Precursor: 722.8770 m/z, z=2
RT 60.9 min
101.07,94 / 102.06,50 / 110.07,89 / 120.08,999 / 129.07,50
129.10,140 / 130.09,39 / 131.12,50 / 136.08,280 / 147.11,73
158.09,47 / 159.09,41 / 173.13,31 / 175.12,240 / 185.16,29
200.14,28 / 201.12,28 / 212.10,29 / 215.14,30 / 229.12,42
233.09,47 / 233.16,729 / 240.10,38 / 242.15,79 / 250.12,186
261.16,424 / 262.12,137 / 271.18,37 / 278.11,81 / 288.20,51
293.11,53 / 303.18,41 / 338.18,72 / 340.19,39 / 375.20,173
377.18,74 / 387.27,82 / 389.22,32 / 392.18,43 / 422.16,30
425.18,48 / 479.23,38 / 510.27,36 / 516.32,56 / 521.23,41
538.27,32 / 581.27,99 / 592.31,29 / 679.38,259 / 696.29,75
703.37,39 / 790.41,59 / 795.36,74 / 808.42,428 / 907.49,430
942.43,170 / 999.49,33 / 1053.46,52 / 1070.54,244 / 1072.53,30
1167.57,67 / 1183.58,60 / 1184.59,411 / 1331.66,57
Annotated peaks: y1 +R 175.12, y2 +L 288.20, y3 +V 387.27, y4 +E 516.32, y5 +Y 679.38, y5++ 340.19, y6 +E 808.42, y7 +V 907.49, y8 +Y 1070.54, y9 +N 1184.59, y10 +F 1331.66, b2 +LF 261.16, b3 +N 375.20, b4 +Y 538.27, y1-NH3 158.09, y2-NH3 271.18, y6-H2O 790.41, y9-NH3 1167.57, a2 233.16, a4 510.27, VE-CO internal 201.12, VE internal 229.12, NY-CO internal 250.12, FN internal 262.12, NY internal 278.11, EY internal 293.11, NYV internal 377.18, YVE internal 392.18, EYE internal 422.16, FNY internal 425.18, VEYE internal 521.23, E immonium 102.06, F immonium 120.08, Y immonium 136.08
Putative peptide: LFNYVEYEVLR 99%
Theoretical neutral mass: 1443.7398 Da; Error: -0.3 ppm; Intensity explained: 78%; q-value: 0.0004; Observed mass: 1443.739 Da; Order not shown by the fragments: none

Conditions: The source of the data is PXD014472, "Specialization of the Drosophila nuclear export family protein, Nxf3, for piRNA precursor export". Organism of origin: Drosophila melanogaster. Recorded for this sample: strain: w1118; material: ovary; genotype: wild type (control); time: 3-5 days old; treatment: Nxf3 immunoprecipitation; extract: anti-Nxf3 immunoprecipitate, on-bead trypsin digest. The protease here was trypsin. Data were collected with HCD fragmentation on Q Exactive HF.